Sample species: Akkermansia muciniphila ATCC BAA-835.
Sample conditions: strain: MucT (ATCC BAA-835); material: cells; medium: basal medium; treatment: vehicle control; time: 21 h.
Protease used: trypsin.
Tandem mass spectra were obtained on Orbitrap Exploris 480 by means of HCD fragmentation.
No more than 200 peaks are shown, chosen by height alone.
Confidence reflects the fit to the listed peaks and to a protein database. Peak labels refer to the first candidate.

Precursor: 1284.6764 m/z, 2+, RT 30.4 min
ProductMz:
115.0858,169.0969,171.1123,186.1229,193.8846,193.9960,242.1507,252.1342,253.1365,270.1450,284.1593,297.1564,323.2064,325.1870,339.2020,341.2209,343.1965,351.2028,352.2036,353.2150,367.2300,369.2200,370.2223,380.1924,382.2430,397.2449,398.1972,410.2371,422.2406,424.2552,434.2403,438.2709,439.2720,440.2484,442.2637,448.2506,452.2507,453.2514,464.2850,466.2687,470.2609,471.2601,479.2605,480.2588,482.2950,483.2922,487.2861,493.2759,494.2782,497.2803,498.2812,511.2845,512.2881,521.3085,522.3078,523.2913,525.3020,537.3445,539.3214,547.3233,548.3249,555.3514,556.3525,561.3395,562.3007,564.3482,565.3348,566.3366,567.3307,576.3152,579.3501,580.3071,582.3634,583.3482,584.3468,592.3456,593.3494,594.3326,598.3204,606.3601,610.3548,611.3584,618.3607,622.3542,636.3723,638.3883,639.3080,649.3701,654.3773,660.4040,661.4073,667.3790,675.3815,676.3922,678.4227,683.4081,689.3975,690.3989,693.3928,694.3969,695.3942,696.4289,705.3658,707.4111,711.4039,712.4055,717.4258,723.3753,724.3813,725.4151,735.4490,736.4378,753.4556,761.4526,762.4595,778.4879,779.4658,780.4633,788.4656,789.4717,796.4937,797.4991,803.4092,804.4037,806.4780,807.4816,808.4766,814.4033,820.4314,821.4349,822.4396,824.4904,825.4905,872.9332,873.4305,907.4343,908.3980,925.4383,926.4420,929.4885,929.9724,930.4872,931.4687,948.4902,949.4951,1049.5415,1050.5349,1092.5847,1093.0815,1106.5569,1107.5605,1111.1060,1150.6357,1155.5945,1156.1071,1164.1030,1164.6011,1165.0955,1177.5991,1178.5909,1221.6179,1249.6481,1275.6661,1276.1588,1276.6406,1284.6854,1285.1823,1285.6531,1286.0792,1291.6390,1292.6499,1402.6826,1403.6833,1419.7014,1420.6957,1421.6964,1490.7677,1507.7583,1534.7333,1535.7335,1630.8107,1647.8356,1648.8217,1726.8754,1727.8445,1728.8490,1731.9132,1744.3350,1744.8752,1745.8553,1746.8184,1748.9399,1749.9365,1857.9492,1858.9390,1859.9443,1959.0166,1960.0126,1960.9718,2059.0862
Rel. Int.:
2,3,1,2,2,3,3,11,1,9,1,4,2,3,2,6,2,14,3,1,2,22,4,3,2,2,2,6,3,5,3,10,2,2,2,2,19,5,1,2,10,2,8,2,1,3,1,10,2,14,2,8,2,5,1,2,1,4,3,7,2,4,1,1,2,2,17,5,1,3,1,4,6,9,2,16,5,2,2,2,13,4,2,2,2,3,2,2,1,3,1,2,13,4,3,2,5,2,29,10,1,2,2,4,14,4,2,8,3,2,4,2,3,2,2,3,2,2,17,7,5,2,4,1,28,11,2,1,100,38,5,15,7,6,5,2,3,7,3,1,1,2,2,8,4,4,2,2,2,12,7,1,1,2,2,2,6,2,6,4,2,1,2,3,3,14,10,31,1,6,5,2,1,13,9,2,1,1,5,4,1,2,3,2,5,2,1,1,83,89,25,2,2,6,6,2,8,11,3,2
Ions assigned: 369.22 is y(3) +PRP | 497.28 is y(4) +Q | 723.38 is y(6) +PE | 820.43 is y(7) +P | 948.49 is y(8) +Q | 1049.54 is y(9) +T | 1106.56 is y(10) +G | 1177.60 is y(11) +A | 1291.64 is y(12) +N | 1419.70 is y(13) +Q | 1534.73 is y(14) +D | 1647.84 is y(15) +L | 1744.88 is y(16) +P | 872.93 is y(16) 2+ | 1857.95 is y(17) +I | 929.49 is y(17) 2+ | 1959.02 is y(18) +T | 1164.10 is y(22) 2+ | 171.11 is b(2) +LG | 242.15 is b(3) +A | 339.20 is b(4) +P | 410.24 is b(5) +A | 511.28 is b(6) +T | 610.35 is b(7) +V | 711.40 is b(8) +T | 824.49 is b(9) +I | 1748.94 is b(18) | 705.37 is y(6)-H2O | 803.41 is y(7)-NH3 | 930.49 is y(8)-H2O | 931.47 is y(8)-NH3 | 1402.68 is y(13)-NH3 | 1726.88 is y(16)-H2O | 1727.84 is y(16)-NH3 | 1155.59 is y(22)-NH3 2+ | 493.28 is b(6)-H2O | 592.35 is b(7)-H2O | 693.39 is b(8)-H2O | 806.48 is b(9)-H2O | 1731.91 is b(18)-NH3 | 382.24 is a(5) | 483.29 is a(6) | 582.36 is a(7) | 683.41 is a(8) | 796.49 is a(9) | 1275.67 is precursor-H2O 2+ | 1276.16 is precursor-NH3 2+ | 169.10 is internal-AP | 252.13 is internal-PAT-H2O | 270.15 is internal-PAT | 297.16 is internal-GAPA | 470.26 is internal-PATVT | 583.35 is internal-PATVTI | 639.31 is internal-PLDQNA | 253.14 is internal-PAT-H2O isotope | 370.22 is y(3) isotope | 471.26 is internal-PATVT isotope | 494.28 is b(6)-H2O isotope | 498.28 is y(4) isotope | 512.29 is b(6) isotope | 584.35 is internal-PATVTI isotope | 593.35 is b(7)-H2O isotope | 611.36 is b(7) isotope | 694.40 is b(8)-H2O isotope | 695.39 is b(8)-H2O 2nd isotope | 712.41 is b(8) isotope | 724.38 is y(6) isotope | 797.50 is a(9) isotope | 807.48 is b(9)-H2O isotope | 821.43 is y(7) isotope | 822.44 is y(7) 2nd isotope | 825.49 is b(9) isotope | 873.43 is y(16) 2+ isotope | 949.50 is y(8) isotope | 1107.56 is y(10) isotope | 1164.60 is y(22) 2+ isotope | 1165.10 is y(22) 2+ 2nd isotope | 1292.65 is y(12) isotope | 1403.68 is y(13)-NH3 isotope | 1420.70 is y(13) isotope | 1421.70 is y(13) 2nd isotope | 1535.73 is y(14) isotope | 1728.85 is y(16)-NH3 isotope | 1749.94 is b(18) isotope | 1858.94 is y(17) isotope | 1859.94 is y(17) 2nd isotope | 1960.01 is y(18) isotope
Proposed peptide: LGAPATVTIPLDQNAGTQPPEQPRP 99%
PTMs: none; Precursor mass error: +1.5 ppm; From protein: Secretion protein HlyD family protein (Amuc_1382, B2UKT3); Protein's organism: Akkermansia muciniphila